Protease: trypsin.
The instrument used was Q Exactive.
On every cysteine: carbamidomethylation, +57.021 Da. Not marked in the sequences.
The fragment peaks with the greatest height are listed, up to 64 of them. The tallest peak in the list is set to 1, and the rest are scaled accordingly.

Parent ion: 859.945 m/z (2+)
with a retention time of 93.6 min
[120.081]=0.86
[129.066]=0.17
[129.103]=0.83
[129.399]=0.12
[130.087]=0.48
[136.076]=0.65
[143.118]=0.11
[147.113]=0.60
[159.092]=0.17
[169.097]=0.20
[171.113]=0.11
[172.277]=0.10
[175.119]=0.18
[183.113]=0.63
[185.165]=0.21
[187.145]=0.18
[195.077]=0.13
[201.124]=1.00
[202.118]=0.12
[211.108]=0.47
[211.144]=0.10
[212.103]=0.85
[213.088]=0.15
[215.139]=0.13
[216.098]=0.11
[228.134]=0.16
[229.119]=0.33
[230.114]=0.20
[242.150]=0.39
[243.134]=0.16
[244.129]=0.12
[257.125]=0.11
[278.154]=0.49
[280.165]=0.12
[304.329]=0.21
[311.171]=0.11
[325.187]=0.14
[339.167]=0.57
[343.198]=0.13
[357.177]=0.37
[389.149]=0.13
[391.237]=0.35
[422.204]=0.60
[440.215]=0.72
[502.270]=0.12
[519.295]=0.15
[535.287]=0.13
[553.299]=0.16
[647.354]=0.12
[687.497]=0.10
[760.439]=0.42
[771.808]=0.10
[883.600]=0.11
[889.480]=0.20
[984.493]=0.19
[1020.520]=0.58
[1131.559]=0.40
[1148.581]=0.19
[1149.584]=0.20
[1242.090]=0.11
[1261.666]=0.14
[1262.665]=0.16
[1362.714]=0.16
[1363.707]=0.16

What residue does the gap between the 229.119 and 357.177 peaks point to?
Peak-to-peak difference 128.058; matches glutamine (Q), residue mass 128.059.

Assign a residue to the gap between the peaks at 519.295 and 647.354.
The separation is 128.059, consistent with glutamine (Q) at residue mass 128.059.

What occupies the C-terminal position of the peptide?
K, lysine.

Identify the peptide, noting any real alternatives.
EVQTLQMELQQIMK - 99%

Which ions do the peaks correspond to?
201.124: a2+, 212.103: internal QT-H2O, 129.103: y1-H2O+, 440.215: b4-H2O+, 147.113: y1+, 1020.520: y8+, 339.167: b3-H2O+, 278.154: y2+, 130.087: y1-NH3+, 211.108: b2-H2O+, 760.439: y6+, 1131.559: y9-NH3+, 242.150: internal LQ, 357.177: b3+, 391.237: y3+, 229.119: b2+, 889.480: y7+, 1149.584: y9+ isotope, 230.114: internal QT, 1148.581: y9+, 187.145: internal TL-CO, 228.134: internal VQ, 1363.707: y11+ isotope, 243.134: internal EL, 553.299: b5-H2O+, 1262.665: y10+ isotope, 1362.714: y11+, 519.295: y4+, 1261.666: y10+, 325.187: internal QTL-H2O, 215.139: internal TL, 389.149: internal QME, 343.198: internal QTL, 502.270: y4-NH3+, 647.354: y5+, 202.118: internal QT-CO, 257.125: internal QQ

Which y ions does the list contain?
y1, y2, y3, y4, y5, y6, y7, y8, y9, y10 and y11.

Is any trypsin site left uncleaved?
Missed cleavages: none.